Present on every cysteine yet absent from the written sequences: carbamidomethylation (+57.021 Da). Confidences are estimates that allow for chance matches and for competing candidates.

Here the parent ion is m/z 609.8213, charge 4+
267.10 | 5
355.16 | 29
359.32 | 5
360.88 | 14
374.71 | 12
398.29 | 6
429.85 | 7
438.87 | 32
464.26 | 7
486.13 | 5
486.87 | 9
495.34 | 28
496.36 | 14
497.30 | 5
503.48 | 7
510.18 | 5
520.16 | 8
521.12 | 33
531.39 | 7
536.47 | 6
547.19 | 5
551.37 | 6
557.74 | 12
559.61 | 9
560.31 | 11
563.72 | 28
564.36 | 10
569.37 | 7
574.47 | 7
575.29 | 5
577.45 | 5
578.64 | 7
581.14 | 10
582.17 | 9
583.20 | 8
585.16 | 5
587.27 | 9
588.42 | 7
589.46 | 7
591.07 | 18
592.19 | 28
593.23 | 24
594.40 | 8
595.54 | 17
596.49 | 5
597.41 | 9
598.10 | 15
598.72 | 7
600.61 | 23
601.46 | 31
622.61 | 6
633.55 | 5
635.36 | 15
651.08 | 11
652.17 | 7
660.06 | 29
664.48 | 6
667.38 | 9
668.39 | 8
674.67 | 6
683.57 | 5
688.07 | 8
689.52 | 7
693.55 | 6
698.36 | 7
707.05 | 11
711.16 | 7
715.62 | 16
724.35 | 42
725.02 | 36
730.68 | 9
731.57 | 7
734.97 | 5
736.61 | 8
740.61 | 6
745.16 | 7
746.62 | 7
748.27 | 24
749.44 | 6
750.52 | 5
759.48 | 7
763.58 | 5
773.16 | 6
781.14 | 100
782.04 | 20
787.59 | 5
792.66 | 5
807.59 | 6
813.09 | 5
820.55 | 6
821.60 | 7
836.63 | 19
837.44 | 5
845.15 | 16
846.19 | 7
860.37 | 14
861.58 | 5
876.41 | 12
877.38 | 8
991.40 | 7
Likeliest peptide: SRFEDIQLEQKPLGQFMLEK
Reliability: high, 99%
Close rivals: none found
Modified residues: none; Error: +1.7 ppm; Matched intensity: 34%; Backbone bonds with an ion: 6 of 19; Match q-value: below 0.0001; Residues the ladder does not order: S1-D5, Q10-Q15, F16-K20
Fragment annotation: b6++ = 374.71, b7++ = 438.87, b8++ = 495.34, b4 or y4 = 520.16, y13+++ = 521.12, y15+++ = 601.46, b5 = 635.36, y11++ = 660.06, y5 = 667.38, y12++ = 724.35, b6 = 748.27, b6 iso1 = 749.44, y13++ = 781.14, y14++ = 845.15, b7 = 876.41, b7 iso1 = 877.38

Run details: Taxonomy: Magallana gigas. Experimental condition: material: gill mitochondria; extract: phosphoprotein-enriched mitochondrial proteins. The proteins underwent trypsin digestion. Low-resolution MS/MS; allow 0.5 m/z on fragment masses.